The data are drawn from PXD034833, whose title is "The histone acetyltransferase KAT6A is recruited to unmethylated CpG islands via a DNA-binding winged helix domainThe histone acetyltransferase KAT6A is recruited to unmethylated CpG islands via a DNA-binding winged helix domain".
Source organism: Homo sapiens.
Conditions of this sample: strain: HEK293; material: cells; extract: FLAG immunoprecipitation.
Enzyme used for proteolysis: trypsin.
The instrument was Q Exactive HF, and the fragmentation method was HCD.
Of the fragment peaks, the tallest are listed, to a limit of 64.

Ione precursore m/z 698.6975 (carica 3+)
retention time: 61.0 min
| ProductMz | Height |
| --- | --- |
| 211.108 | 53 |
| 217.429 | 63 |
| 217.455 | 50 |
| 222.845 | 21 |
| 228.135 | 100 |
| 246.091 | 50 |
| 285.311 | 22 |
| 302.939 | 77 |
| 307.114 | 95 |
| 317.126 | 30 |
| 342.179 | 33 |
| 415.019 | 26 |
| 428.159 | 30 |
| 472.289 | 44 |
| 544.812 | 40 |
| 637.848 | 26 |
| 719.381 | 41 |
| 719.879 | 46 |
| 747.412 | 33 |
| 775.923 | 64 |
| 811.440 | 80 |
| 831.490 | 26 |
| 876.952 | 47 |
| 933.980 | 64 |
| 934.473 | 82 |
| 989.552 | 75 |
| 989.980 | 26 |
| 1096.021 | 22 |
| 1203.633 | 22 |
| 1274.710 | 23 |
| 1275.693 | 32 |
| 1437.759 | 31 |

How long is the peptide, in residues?
It contains 19 residues.

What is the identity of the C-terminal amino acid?
It is arginine (R).

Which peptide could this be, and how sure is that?
VQNMALYADVGGKQFPVTR
Probability correct: 0.99
Close rivals: -

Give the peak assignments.
211.108 b2-NH3; 228.135 b2; 246.091 NM internal; 317.126 NMA internal; 342.179 b3; 472.289 y4; 544.812 y10++; 637.848 y12++; 719.381 y13++; 719.879 y13++ isotope; 747.412 y6; 775.923 y14++; 811.440 y15++; 876.952 y16++; 933.980 y17++; 934.473 y17++ isotope; 989.552 y9; 1203.633 y11; 1274.710 y12; 1437.759 y13

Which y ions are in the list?
y4, y6, y9, y10, y11, y12, y13, y14, y15, y16 and y17.

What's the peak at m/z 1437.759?
m/z 1437.759 is y13: the last 13 residues (YADVGGKQFPVTR), charge 1+.